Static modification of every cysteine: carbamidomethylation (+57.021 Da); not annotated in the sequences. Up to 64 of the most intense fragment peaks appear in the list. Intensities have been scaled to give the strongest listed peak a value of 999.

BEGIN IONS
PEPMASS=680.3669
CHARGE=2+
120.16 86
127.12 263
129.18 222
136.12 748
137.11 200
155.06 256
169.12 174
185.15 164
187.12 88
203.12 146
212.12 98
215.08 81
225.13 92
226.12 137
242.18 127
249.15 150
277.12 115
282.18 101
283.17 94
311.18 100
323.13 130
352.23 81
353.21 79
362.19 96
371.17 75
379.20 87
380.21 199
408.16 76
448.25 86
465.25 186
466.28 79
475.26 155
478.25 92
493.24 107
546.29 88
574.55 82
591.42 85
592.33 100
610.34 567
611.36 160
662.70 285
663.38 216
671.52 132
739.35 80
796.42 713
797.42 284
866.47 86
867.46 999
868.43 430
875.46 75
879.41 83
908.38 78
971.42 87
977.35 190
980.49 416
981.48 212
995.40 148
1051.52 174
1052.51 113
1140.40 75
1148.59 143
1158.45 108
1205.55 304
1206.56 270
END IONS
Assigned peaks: 127.12 = a2, 155.06 = b2, 185.15 = y1, 212.12 = b3, 352.23 = a5, 362.19 = b5-H2O, 380.21 = b5, 465.25 = a6, 475.26 = b6-H2O, 493.24 = b6, 546.29 = b7-H2O, 592.33 = y6-H2O, 610.34 = y6, 611.36 = y6 M+1, 671.52 = parent-H2O 2+, 739.35 = y7, 796.42 = y8, 797.42 = y8 M+1, 867.46 = y9, 868.43 = y9 M+1, 980.49 = y10, 981.48 = y10 M+1, 1051.52 = y11, 1052.51 = y11 M+1, 1148.59 = y12, 1205.55 = y13, 1206.56 = y13 M+1
Likeliest peptide: GPGPALAGEPAGSLR[+10.0083] (99%)
Modifications: a heavy SILAC label on R15
Error: +0.8 ppm
Bonds covered: 9 of 14
Precursor neutral mass: 1358.719 Da

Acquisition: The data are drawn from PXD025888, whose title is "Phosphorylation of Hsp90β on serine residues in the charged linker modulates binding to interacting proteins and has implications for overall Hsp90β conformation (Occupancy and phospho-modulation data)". Sample from Homo sapiens. For these measurements the instrument was Orbitrap Fusion. Fragment m/z values are accurate only to about 0.5.